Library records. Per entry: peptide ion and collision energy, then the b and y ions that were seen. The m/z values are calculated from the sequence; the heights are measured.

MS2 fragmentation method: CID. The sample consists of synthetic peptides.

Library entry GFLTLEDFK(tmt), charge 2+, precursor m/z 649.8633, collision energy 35
205.097 | 0.020 [b2]
318.181 | 0.080 [b3]
376.276 | 0.560 [y1]
384.210 | 0.020 [y4++]
419.229 | 0.160 [b4]
440.753 | 0.040 [y5++]
491.276 | 0.130 [y6++]
523.344 | 0.430 [y2]
532.313 | 0.220 [b5]
547.818 | 0.160 [y7++]
621.353 | 0.120 [y8++]
638.371 | 0.540 [y3]
661.356 | 0.070 [b6]
767.414 | 1.000 [y4]
776.383 | 0.160 [b7]
880.498 | 0.310 [y5]
923.451 | 0.260 [b8]
981.545 | 0.240 [y6]
1094.630 | 0.010 [y7]

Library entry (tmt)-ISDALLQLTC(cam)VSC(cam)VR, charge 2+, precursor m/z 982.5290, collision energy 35
343.254 | 0.292 [b1]
430.286 | 0.062 [b2]
434.218 | 0.021 [y3]
521.250 | 0.104 [y4]
545.313 | 0.792 [b3]
616.350 | 0.292 [b4]
618.315 | 0.083 [y10++]
620.318 | 0.062 [y5]
729.434 | 0.438 [b5]
780.349 | 0.229 [y6]
842.518 | 0.333 [b6]
881.397 | 0.312 [y7]
970.577 | 0.229 [b7]
994.481 | 0.229 [y8]
1083.661 | 0.188 [b8]
1122.539 | 0.396 [y9]
1184.709 | 0.104 [b9]
1235.624 | 0.417 [y10]
1344.740 | 0.042 [b10]
1348.708 | 0.208 [y11]
1419.745 | 1.000 [y12]
1443.808 | 0.083 [b11]
1530.840 | 0.062 [b12]
1534.772 | 0.104 [y13]
1621.804 | 0.396 [y14]
1690.871 | 0.021 [b13]
1789.939 | 0.083 [b14]

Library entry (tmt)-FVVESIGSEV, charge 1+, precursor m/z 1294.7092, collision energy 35
377.239 | 0.080 [b1]
476.307 | 0.180 [b2]
575.375 | 0.320 [b3]
704.418 | 0.650 [b4]
791.450 | 0.650 [b5]
904.534 | 0.510 [b6]
918.478 | 0.010 [y9]
961.556 | 0.540 [b7]
1048.588 | 0.440 [b8]
1177.630 | 1.000 [b9]

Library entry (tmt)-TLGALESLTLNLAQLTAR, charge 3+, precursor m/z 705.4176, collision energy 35
230.648 | 0.017 [y4++]
246.156 | 0.683 [y2]
330.195 | 0.017 [y6++]
331.218 | 0.033 [b1]
347.204 | 0.633 [y3]
443.759 | 0.050 [y8++]
444.302 | 0.033 [b2]
460.288 | 0.733 [y4]
500.301 | 0.033 [y9++]
501.323 | 0.033 [b3]
550.825 | 0.067 [y10++]
572.361 | 0.100 [b4]
588.346 | 0.783 [y5]
607.367 | 0.033 [y11++]
650.883 | 0.067 [y12++]
659.383 | 1.000 [y6]
685.445 | 0.250 [b5]
772.468 | 0.233 [y7]
814.487 | 0.183 [b6]
886.510 | 0.683 [y8]
901.519 | 0.100 [b7]
999.595 | 0.150 [y9]
1014.603 | 0.217 [b8]
1100.642 | 0.150 [y10]
1115.651 | 0.083 [b9]
1228.735 | 0.133 [b10]
1342.778 | 0.033 [b11]
1455.862 | 0.017 [b12]
1526.899 | 0.050 [b13]

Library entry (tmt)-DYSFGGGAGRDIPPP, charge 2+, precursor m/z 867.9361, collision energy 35
310.176 | 0.210 [y3]
345.197 | 0.130 [b1]
376.208 | 0.080 [y7++]
423.260 | 0.020 [y4]
468.749 | 0.020 [y10++]
497.259 | 0.010 [y11++]
508.260 | 0.070 [b2]
570.793 | 0.020 [y12++]
595.292 | 0.090 [b3]
599.296 | 0.050 [b10++]
656.810 | 1.000 [b11++]
694.388 | 0.040 [y6]
695.841 | 0.020 [y14++]
713.352 | 0.380 [b12++]
742.361 | 0.100 [b4]
751.410 | 0.060 [y7]
761.878 | 0.770 [b13++]
799.382 | 0.080 [b5]
810.404 | 0.490 [b14++]
822.447 | 0.110 [y8]
856.404 | 0.040 [b6]
879.468 | 0.020 [y9]
913.425 | 0.010 [b7]
936.490 | 0.040 [y10]
984.462 | 0.070 [b8]
993.511 | 0.120 [y11]
1041.484 | 0.030 [b9]
1140.580 | 0.060 [y12]
1197.585 | 0.020 [b10]
1227.612 | 0.050 [y13]
1312.612 | 0.290 [b11]
1390.675 | 0.160 [y14]
1425.696 | 0.580 [b12]
1522.749 | 0.020 [b13]

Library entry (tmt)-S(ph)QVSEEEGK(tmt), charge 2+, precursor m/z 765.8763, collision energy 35
346.195 | 0.030 [y4++]
376.276 | 0.300 [y1]
397.169 | 0.290 [b1]
433.297 | 0.780 [y2]
454.232 | 0.040 [y6++]
503.766 | 0.070 [y7++]
525.227 | 0.100 [b2]
562.340 | 0.420 [y3]
567.796 | 0.080 [y8++]
624.296 | 0.600 [b3]
691.382 | 0.700 [y4]
711.328 | 0.090 [b4]
820.425 | 0.350 [y5]
840.370 | 0.140 [b5]
907.457 | 1.000 [y6]
969.413 | 0.220 [b6]
1006.525 | 0.410 [y7]
1098.455 | 0.320 [b7]
1134.584 | 0.430 [y8]
1155.477 | 0.060 [b8]

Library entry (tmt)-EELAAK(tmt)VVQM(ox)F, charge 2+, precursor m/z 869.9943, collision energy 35
313.122 | 0.040 [y2]
359.213 | 0.080 [b1]
441.180 | 0.030 [y3]
488.255 | 0.150 [b2]
540.249 | 0.020 [y4]
550.839 | 0.150 [b6++]
600.374 | 0.390 [b7++]
601.339 | 0.150 [b3]
639.317 | 0.030 [y5]
649.908 | 0.530 [b8++]
672.377 | 0.170 [b4]
713.937 | 1.000 [b9++]
743.414 | 0.170 [b5]
787.455 | 0.550 [b10++]
996.575 | 0.100 [y6]
1067.612 | 0.100 [y7]
1100.672 | 0.120 [b6]
1138.649 | 0.090 [y8]
1199.740 | 0.130 [b7]
1251.733 | 0.060 [y9]
1298.808 | 0.220 [b8]
1380.776 | 0.050 [y10]
1426.867 | 0.040 [b9]

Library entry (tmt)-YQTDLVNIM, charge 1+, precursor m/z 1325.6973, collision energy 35
393.234 | 0.010 [b1]
521.292 | 0.060 [b2]
622.340 | 0.040 [b3]
737.367 | 0.580 [b4]
850.451 | 0.430 [b5]
949.519 | 0.660 [b6]
1063.562 | 0.690 [b7]
1176.646 | 1.000 [b8]

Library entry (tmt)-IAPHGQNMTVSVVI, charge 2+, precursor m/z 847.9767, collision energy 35
343.254 | 0.022 [b1]
414.291 | 0.033 [b2]
417.271 | 0.011 [y4]
474.267 | 0.022 [b7++]
516.339 | 0.011 [y5]
539.787 | 0.077 [b8++]
590.311 | 0.066 [b9++]
617.387 | 0.033 [y6]
639.845 | 0.253 [b10++]
641.335 | 0.011 [y12++]
648.403 | 0.055 [b4]
683.361 | 0.209 [b11++]
705.424 | 0.011 [b5]
732.895 | 0.352 [b12++]
782.429 | 1.000 [b13++]
833.483 | 0.055 [b6]
947.526 | 0.011 [b7]
1047.550 | 0.022 [y10]
1078.567 | 0.055 [b8]
1179.614 | 0.044 [b9]
1278.683 | 0.022 [b10]
1281.662 | 0.011 [y12]
1352.699 | 0.011 [y13]

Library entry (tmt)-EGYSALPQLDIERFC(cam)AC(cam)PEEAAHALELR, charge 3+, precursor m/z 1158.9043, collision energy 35
359.213 | 0.035 [b1]
416.234 | 0.053 [b2]
505.275 | 0.035 [y9++]
530.330 | 0.035 [y4]
569.796 | 0.053 [y10++]
579.298 | 0.070 [b3]
601.367 | 0.053 [y5]
618.323 | 0.018 [y11++]
666.330 | 0.175 [b4]
698.338 | 0.035 [y12++]
733.856 | 0.053 [y13++]
737.367 | 0.298 [b5]
738.426 | 0.140 [y6]
809.463 | 0.053 [y7]
813.872 | 0.070 [y14++]
850.451 | 0.438 [b6]
851.454 | 0.211 [b13++]
880.500 | 0.246 [y8]
887.406 | 0.053 [y15++]
924.988 | 0.070 [b14++]
947.504 | 0.053 [b7]
965.457 | 0.316 [y16++]
1005.004 | 0.123 [b15++]
1009.543 | 0.175 [y9]
1029.978 | 0.105 [y17++]
1040.522 | 0.070 [b16++]
1075.562 | 0.105 [b8]
1086.520 | 1.000 [y18++]
1120.537 | 0.193 [b17++]
1138.585 | 0.281 [y10]
1144.033 | 0.088 [y19++]
1169.064 | 0.018 [b18++]
1188.646 | 0.088 [b9]
1200.575 | 0.070 [y20++]
1233.585 | 0.158 [b19++]
1235.638 | 0.211 [y11]
1264.605 | 0.053 [y21++]
1298.106 | 0.193 [b20++]
1303.673 | 0.246 [b10]
1313.131 | 0.579 [y22++]
1333.625 | 0.105 [b21++]
1369.144 | 0.088 [b22++]
1369.673 | 0.263 [y23++]
1395.669 | 0.070 [y12]
1405.192 | 0.088 [y24++]
1416.757 | 0.070 [b11]
1437.673 | 0.088 [b23++]
1448.708 | 0.175 [y25++]
1466.706 | 0.053 [y13]
1473.192 | 0.035 [b24++]
1530.239 | 0.070 [y26++]
1545.800 | 0.070 [b12]
1558.750 | 0.193 [y27++]
1594.255 | 0.088 [b26++]
1626.736 | 0.053 [y14]
1650.797 | 0.140 [b27++]
1773.805 | 0.053 [y15]

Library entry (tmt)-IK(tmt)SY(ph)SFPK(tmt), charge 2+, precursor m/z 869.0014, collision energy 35
343.254 | 0.110 [b1]
376.276 | 0.150 [y1]
473.328 | 1.000 [y2]
475.733 | 0.020 [y5++]
519.249 | 0.010 [y6++]
559.307 | 0.020 [b5++]
620.397 | 0.130 [y3]
632.841 | 0.060 [b6++]
681.367 | 0.020 [b7++]
697.878 | 0.490 [y7++]
700.512 | 0.450 [b2]
707.429 | 0.120 [y4]
787.544 | 0.140 [b3]
950.459 | 0.120 [y5]
1030.574 | 0.050 [b4]
1037.491 | 0.410 [y6]
1117.606 | 0.070 [b5]
1264.674 | 0.660 [b6]
1361.727 | 0.040 [b7]
1394.749 | 0.150 [y7]